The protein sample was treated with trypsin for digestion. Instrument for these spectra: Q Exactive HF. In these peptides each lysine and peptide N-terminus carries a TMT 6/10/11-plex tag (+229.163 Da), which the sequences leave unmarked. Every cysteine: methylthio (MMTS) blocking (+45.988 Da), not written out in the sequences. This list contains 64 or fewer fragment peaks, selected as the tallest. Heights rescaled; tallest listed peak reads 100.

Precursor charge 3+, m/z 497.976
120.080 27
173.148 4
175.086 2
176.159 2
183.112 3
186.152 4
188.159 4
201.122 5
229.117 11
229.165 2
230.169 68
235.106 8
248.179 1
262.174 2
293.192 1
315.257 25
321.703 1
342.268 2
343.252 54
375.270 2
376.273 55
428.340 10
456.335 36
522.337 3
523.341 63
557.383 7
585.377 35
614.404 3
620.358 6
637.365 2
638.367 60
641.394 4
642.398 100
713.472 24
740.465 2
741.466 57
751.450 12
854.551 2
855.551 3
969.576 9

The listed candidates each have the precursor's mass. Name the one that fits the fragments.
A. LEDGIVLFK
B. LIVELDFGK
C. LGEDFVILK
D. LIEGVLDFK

Pick D, LIEGVLDFK.

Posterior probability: 99%
Assigned peaks: b4 642.398, whole tag 230.169, y2 523.341, y3 638.367, b5 741.466, y1 376.273, b1 343.252, b2 456.335, b3 585.377, immonium F 120.080, a1 315.257, a5 713.472, y4 751.450, internal-LD 229.117, a2 428.340, b7 969.576, a3 557.383, y3-H2O 620.358, internal-LD-CO 201.122, a4 614.404, b6 854.551, y2 2+ 262.174